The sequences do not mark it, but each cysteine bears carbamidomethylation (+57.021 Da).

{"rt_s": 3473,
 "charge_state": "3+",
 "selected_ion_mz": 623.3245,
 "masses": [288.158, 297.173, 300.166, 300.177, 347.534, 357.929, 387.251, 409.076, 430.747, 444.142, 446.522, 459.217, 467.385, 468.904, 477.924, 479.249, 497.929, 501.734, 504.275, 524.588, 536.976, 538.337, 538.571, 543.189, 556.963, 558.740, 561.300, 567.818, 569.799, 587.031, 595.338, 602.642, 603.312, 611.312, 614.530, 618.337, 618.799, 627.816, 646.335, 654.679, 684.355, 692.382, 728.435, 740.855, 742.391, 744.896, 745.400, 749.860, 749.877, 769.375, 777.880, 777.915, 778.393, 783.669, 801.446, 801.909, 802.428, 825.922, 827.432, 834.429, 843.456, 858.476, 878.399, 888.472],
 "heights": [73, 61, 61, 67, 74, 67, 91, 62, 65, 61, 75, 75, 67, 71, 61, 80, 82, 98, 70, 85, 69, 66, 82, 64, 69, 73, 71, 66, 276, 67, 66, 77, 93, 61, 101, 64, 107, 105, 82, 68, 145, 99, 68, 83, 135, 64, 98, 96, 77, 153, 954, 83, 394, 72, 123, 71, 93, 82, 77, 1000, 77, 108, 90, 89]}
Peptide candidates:
- SIIGMIDMFHKYTRR (secure, 99%)
Mods: none
Elemental formula: C83H134N24O21S2
Precursor error: -4.3 ppm
Bonds covered: 7 of 14
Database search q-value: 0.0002
Taxon: Homo sapiens
Residues whose order the peaks leave open: S1-I2, G4-D7, H10-K11, Y12-T13
Fragment ions:
y6++ 430.747
y7++ 504.275
y8++ 569.799
y4+ 595.338
y9-NH3++ 618.799
y11-NH3++ 740.855
b13++ 769.375
y12++ 777.880
y13-NH3++ 825.922
y13++ 834.429
y6-NH3+ 843.456

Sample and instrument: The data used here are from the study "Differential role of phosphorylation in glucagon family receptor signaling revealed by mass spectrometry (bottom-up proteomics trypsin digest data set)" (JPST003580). The specimen is from Homo sapiens. Sample conditions: strain: FreeStyle 293-F; material: cells; treatment: vehicle (DMSO); time: 10 min. The digestion used trypsin.